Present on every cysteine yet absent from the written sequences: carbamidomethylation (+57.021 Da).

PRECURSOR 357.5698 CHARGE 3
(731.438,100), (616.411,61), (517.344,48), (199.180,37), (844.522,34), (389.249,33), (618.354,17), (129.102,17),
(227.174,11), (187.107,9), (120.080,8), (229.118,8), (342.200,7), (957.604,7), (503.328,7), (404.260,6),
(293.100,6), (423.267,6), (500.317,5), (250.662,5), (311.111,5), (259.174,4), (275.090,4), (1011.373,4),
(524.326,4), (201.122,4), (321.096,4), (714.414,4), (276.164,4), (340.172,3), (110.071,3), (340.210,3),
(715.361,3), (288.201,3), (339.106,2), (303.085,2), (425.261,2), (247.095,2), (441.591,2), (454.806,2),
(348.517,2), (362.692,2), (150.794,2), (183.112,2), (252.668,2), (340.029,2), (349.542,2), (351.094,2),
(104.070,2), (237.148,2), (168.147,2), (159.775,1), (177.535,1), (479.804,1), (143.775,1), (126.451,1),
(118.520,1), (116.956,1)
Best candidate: ILLDVKTRL
Posterior probability: 99%
Modifications: none; Molecular formula: C49H91N13O13; Monoisotopic mass: 1069.6859 Da; Precursor error: +1.5 ppm; Explained intensity: 71%; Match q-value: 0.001; Neutral mass: 1069.688 Da; Order taken from the database: R8-L9
Fragment annotation:
199.180,a2
201.122,int(LD-CO)
227.174,b2
229.118,int(LD)
250.662,y4-NH3++
259.174,y4++
288.201,y2
342.200,int(LLD)
389.249,y3
500.317,y4-NH3
517.344,y4
616.411,y5
714.414,y6-NH3
731.438,y6
844.522,y7
957.604,y8

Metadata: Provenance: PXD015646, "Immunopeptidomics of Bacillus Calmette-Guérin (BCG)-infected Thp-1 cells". The sample: organism: Homo sapiens infected with Mycobacterium bovis BCG; strain: THP-1; material: macrophage-like cells (PMA-differentiated); treatment: infection with BCG-GFP; extract: HLA class I-bound peptides (W6/32 immunoprecipitation); fraction: pooled even HPLC fractions. Digestion: none; peptides measured without protease treatment. Data acquired on Orbitrap Fusion Lumos.